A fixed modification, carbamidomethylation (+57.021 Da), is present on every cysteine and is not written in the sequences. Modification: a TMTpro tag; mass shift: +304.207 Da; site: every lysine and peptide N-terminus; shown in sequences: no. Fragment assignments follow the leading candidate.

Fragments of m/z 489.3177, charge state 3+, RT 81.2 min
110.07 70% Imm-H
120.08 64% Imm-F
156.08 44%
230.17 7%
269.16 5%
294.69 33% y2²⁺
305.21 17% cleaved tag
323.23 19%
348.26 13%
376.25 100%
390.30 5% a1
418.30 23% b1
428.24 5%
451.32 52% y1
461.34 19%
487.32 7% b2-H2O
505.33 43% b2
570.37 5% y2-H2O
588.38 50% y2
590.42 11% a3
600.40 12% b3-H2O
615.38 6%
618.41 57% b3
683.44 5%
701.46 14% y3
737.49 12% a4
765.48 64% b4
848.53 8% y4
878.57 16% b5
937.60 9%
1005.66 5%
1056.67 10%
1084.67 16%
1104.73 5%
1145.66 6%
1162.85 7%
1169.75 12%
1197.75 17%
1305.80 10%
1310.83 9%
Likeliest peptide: LSIFIHK
Assignment confidence: 0.99
Modifications: only the fixed ones
Molecular formula: C58[13C]14H118N12[15N]4O15
Precursor error: -0.1 ppm
Intensity explained: 63%
Bonds covered: 6 of 6
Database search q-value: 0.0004
Order taken from the database: none

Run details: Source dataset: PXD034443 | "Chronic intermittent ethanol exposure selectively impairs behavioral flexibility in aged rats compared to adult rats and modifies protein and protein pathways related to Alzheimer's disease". The sample was taken from Rattus norvegicus. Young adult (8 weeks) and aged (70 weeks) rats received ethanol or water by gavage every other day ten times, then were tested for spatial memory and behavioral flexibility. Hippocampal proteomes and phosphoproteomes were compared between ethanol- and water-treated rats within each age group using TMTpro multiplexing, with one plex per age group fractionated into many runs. Recorded for this sample: material: hippocampus; time: young adult (8 weeks old at start); tmt mix: ethanol gavage and water gavage rats; fraction: 4. The protein sample was treated with trypsin for digestion. What were the spectra measured on? Q Exactive HF.